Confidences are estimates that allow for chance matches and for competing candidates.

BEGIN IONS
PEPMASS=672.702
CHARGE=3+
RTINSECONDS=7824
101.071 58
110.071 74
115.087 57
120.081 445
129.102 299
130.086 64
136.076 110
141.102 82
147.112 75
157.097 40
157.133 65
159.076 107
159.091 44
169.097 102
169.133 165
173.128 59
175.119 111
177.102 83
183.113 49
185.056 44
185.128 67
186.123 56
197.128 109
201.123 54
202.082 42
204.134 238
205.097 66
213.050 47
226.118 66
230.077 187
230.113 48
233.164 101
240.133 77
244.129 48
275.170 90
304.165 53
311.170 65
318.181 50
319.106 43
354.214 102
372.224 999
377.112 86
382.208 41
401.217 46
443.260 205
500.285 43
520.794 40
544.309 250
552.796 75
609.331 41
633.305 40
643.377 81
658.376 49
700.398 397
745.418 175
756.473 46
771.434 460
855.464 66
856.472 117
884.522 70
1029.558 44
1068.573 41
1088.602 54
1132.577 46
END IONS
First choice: DNM[Oxidation]KKPVVGFIAGVTAPAGK (prob. 0.99)
Chemical formula: C90H150N24O26S
Calculated monoisotopic mass: 2015.0874 Da
Explained intensity: 77%
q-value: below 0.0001
Source protein: Succinate--CoA ligase [ADP-forming] subunit alpha (sucD, A0ABR4RC28)
Position in protein: 229-248
Stretches of unproven order: D1-N2, P6-V8, G9-F10
Marked peaks: {"y_4": 372.224, "y_9": 771.434, "imm. F": 120.081, "y_8": 700.398, "y_1-H2O": 129.102, "y_6": 544.309, "y_2": 204.134, "y_5": 443.260, "b_2": 230.077, "internal-PV-CO": 169.133, "internal-PV": 197.128, "y_4-H2O": 354.214, "internal-AP": 169.097, "y_3": 275.170, "b_3": 377.112, "internal-GF-CO": 177.102, "internal-AP-CO": 141.102, "y_7": 643.377, "internal-APA": 240.133, "y_1": 147.112, "y_10": 884.522, "internal-IA": 185.128, "internal-GF": 205.097, "internal-PAG": 226.118, "internal-IA-CO": 157.133, "y_1-NH3": 130.086, "internal-VT-CO": 173.128, "y_2-H2O": 186.123, "y_12": 1088.602, "internal-VT": 201.123, "internal-VGF": 304.165, "internal-GFI": 318.181, "internal-VT-H2O": 183.113, "b_2-NH3": 213.050, "b_10": 1132.577, "internal-PVVGF": 500.285, "a_2": 202.082, "b_5": 633.305, "internal-VG": 157.097}

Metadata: Derived from Bordetella bronchiseptica. Sample conditions: material: cells; medium: Stainer-Scholte medium. Enzymatic digestion was performed using trypsin. Acquired on Q Exactive.